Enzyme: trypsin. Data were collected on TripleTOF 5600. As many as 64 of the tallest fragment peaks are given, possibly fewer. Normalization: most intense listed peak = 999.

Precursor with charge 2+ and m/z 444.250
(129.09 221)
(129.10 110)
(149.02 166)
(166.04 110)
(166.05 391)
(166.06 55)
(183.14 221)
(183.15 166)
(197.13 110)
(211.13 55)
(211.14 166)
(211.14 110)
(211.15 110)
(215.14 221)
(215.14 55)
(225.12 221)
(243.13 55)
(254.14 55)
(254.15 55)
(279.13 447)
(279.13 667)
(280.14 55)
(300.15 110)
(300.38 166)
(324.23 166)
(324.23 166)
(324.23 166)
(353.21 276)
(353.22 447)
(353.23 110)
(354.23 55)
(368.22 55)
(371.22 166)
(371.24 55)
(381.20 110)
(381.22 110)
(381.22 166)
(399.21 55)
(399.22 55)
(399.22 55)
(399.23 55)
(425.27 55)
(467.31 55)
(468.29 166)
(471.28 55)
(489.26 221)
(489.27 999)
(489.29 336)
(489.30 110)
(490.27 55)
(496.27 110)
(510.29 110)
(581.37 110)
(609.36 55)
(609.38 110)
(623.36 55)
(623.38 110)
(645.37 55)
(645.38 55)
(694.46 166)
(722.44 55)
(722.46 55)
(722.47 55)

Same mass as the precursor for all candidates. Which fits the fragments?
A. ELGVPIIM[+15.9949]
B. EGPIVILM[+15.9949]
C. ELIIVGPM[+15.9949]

A.

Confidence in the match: 0.95
Peaks accounted for: 489.27: y4, 279.13: y2, 215.14: a2, 324.23: internal PII, 371.22: a4, 381.22: b4-H2O, 496.27: b5, 243.13: b2, 254.15: internal GVP, 399.22: b4, 609.36: b6, 645.37: y6, 722.44: b7